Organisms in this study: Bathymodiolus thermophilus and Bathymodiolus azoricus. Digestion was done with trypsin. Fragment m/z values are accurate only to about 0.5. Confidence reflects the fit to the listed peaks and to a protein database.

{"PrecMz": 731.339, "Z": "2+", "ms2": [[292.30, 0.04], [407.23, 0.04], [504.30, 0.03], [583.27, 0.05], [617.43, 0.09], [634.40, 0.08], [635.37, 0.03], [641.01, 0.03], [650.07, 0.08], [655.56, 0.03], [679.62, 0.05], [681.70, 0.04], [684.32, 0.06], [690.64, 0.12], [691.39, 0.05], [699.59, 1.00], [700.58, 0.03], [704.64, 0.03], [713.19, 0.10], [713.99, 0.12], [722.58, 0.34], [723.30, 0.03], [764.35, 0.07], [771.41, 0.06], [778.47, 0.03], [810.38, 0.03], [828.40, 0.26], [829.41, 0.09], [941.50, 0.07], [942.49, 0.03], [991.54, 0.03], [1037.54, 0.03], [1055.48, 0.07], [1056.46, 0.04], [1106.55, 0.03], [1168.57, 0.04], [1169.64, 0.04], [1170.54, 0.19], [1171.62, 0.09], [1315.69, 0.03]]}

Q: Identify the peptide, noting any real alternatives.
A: YKDNLGSTGTMM(+15.99)K
Confidence: fairly confident
Runners-up: YKDNLGSTGTM(+15.99)MK (doubtful)
The peaks do not settle the modification site.

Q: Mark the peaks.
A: precursor-H2O++ (722.58); y8 (828.40); y11 (1170.54); y11 iso1 (1171.62); b5-NH3 (617.43); y8 iso1 (829.41); y12++ (650.07); b5 (634.40); y9 (941.50); y10 (1055.48); y6 (684.32); y7 (771.41); y5 (583.27); b6 (691.39); b2 (292.30); b11 (1168.57); y10 iso1 (1056.46); y9 iso1 (942.49); y8-H2O (810.38); b12 (1315.69); b7 (778.47); b4-NH3 (504.30); b5 iso1 (635.37)